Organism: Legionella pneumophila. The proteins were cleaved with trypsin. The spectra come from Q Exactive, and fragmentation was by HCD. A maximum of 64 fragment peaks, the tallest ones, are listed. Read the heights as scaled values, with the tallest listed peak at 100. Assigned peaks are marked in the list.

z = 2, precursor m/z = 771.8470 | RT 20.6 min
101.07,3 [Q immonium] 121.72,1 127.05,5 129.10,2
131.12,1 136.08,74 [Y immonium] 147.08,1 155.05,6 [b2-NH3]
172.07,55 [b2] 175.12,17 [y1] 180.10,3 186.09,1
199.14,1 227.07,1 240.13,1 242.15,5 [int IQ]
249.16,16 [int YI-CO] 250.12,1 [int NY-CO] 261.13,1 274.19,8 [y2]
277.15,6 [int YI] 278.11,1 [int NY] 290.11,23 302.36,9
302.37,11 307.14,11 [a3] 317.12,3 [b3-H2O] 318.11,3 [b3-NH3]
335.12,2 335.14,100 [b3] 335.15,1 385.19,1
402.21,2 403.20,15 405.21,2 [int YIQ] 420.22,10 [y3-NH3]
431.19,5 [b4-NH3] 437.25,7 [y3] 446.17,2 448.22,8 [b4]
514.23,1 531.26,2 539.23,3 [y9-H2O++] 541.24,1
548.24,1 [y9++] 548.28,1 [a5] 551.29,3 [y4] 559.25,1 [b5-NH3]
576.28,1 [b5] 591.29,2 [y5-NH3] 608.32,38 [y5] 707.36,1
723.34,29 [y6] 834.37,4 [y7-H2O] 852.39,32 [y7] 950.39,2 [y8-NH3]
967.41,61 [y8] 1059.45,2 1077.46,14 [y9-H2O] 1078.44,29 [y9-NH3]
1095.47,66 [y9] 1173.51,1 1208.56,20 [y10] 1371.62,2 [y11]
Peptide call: GNYIQDEDGNYVR (almost certain, 99%)
Monoisotopic mass: 1541.6746 Da
Mass error: +3.1 ppm
Intensity explained: 87%
Bond coverage: 11 of 12
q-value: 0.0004